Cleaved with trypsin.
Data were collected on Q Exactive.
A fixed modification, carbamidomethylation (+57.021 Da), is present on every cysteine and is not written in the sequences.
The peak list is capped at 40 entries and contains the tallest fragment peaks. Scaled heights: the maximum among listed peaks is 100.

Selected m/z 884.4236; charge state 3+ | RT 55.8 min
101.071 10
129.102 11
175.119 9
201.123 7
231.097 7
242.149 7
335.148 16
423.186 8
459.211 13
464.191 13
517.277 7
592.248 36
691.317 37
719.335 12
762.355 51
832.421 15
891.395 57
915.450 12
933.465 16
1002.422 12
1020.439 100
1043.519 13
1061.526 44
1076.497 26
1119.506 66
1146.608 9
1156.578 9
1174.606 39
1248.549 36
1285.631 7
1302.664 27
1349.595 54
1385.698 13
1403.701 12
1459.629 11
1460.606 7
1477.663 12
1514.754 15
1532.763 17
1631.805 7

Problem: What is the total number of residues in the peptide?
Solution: It contains 22 residues.

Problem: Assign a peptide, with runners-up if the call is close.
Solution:
#1 KKMESDLTQLQTEVEEAVQECR 99%

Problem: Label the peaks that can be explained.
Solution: y8+ 1020.439, y9+ 1119.506, y7+ 891.395, y11+ 1349.595, y6+ 762.355, b9+ 1061.526, b10+ 1174.606, y5+ 691.317, y4+ 592.248, y10+ 1248.549, b11+ 1302.664, b13+ 1532.763, b8+ 933.465, y2+ 335.148, b13-H2O+ 1514.754, b7+ 832.421, b9-H2O+ 1043.519, b12-H2O+ 1385.698, y3+ 464.191, b6+ 719.335, y12+ 1477.663, b8-H2O+ 915.450, y8-H2O+ 1002.422, b2++ 129.102, Q immonium 101.071, a10+ 1146.608, y1+ 175.119, b11-NH3+ 1285.631, internal QL 242.149, b4+ 517.277, internal TE 231.097

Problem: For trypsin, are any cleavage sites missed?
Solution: Yes, 2; the enzyme did not cut after K1 and K2.